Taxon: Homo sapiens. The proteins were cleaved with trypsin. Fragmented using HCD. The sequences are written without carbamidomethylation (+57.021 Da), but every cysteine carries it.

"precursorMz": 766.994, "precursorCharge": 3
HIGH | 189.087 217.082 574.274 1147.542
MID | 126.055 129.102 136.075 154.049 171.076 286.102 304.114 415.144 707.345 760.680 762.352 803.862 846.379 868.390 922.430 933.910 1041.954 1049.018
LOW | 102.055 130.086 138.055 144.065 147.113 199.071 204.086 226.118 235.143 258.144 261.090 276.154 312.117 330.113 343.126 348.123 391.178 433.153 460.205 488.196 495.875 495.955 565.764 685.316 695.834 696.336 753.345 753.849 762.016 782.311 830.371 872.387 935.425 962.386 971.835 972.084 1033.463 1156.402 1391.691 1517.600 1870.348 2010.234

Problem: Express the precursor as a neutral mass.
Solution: 2297.960 Da [(m/z − 1.00728) × 3].

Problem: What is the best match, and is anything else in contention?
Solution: SESEMETDSGVPQNTGMKN[+0.9840]EK (confidence 0.99)

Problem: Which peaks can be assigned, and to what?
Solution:
- 147.113: y1
- 276.154: y2
- 391.178: y3
- 707.345: y6
- 922.430: y8
- 1147.542: y10
- 574.274: y10++
- 695.834: y13++
- 753.345: y14++
- 803.862: y15++
- 868.390: y16++
- 933.910: y17++
- 1041.954: y19++
- 217.082: b2
- 304.114: b3
- 433.153: b4
- 129.102: y1-H2O
- 130.086: y1-NH3
- 258.144: y2-H2O
- 1033.463: y9-NH3
- 565.764: y10-NH3++
- 199.071: b2-H2O
- 286.102: b3-H2O
- 415.144: b4-H2O
- 189.087: a2
- 226.118: int(PQ)
- 261.090: int(EM)
- 330.113: int(SEM-H2O)
- 348.123: int(SEM)
- 102.055: immonium E
- 696.336: y13++ isotope
- 753.849: y14++ isotope

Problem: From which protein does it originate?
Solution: La-related protein 7 (LARP7, Q4G0J3), residues 411 to 431.

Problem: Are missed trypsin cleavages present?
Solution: 1 found, after K18.

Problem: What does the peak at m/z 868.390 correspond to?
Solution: Identity of m/z 868.390: y16++ - the last 16 residues (ETDSGVPQNTGMKNEK), charge 2+.

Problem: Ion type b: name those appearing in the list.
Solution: b2, b3 and b4.